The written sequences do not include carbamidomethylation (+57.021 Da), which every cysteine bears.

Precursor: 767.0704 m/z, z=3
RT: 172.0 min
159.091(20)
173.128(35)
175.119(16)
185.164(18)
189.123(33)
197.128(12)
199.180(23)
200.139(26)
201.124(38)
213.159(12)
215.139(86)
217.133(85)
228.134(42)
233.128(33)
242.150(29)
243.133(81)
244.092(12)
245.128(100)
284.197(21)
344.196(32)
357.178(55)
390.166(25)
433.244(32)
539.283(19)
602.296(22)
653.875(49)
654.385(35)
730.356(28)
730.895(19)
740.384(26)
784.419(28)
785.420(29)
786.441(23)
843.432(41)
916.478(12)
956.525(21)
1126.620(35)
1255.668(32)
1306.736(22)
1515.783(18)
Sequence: unidentified
Observed mass: 2298.189 Da

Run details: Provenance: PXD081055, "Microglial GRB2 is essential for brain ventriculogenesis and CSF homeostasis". The biological material was derived from Mus musculus. Whole brain lysed in RIPA, reduced, alkylated, chloroform/methanol precipitated, LysC/trypsin digested, C18 desalted; nanoLC (nanoACQUITY C18, 180 min gradient) on Q Exactive Plus, data-dependent top-20 HCD, label-free quantification. Experimental condition: material: whole brain; genotype: wild type (Grb2 fl/fl control). The proteins had been digested by trypsin. Fragmentation: HCD; instrument: Q Exactive Plus.